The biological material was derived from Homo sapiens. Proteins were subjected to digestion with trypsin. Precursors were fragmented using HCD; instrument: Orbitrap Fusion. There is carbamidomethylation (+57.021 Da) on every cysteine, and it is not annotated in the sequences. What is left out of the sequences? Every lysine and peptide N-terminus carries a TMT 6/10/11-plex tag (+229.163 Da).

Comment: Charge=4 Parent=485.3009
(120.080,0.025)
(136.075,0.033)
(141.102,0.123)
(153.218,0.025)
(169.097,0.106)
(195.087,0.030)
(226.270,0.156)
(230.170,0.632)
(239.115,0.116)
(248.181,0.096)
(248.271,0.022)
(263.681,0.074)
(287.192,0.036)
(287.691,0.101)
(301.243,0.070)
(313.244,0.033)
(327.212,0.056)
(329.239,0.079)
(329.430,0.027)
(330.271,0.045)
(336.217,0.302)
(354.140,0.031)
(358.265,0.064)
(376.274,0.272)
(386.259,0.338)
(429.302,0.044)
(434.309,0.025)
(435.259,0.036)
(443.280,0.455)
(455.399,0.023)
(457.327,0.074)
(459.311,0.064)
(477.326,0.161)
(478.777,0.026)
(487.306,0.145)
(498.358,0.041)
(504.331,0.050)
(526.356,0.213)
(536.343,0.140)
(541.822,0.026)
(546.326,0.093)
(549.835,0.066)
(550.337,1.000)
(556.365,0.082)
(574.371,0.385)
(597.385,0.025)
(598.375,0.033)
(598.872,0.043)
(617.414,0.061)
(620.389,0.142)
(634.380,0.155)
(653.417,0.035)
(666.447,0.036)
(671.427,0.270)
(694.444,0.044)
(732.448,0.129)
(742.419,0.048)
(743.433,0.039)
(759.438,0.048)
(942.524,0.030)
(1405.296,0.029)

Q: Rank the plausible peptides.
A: VNMPAKPAPPTK
ID confidence: 99%

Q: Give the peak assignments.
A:
* 550.34 = b6++
* 230.17 = cleaved tag
* 443.28 = b2+
* 574.37 = y3+
* 336.22 = y4++
* 376.27 = y1+
* 671.43 = y4+
* 526.36 = internal-PAK
* 477.33 = y2+
* 634.38 = b8++
* 141.10 = internal-PA-CO
* 169.10 = internal-PA
* 287.69 = y3++
* 546.33 = a3+
* 556.37 = y3-H2O+
* 329.24 = b1+
* 301.24 = a1+
* 459.31 = y2-H2O+
* 358.27 = y1-H2O+
* 327.21 = y4-H2O++
* 742.42 = b5+
* 694.44 = internal-PAKPA
* 429.30 = internal-AK
* 598.87 = b7++
* 653.42 = y4-H2O+
* 541.82 = b6-NH3++

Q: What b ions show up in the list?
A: b1, b2, b5, b6, b7 and b8.

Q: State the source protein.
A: Cytoskeleton-associated protein 5 (CKAP5, Q14008), residues 1078 to 1089.

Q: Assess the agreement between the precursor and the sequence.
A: +0.2 ppm, based on a calculated m/z of 485.3008.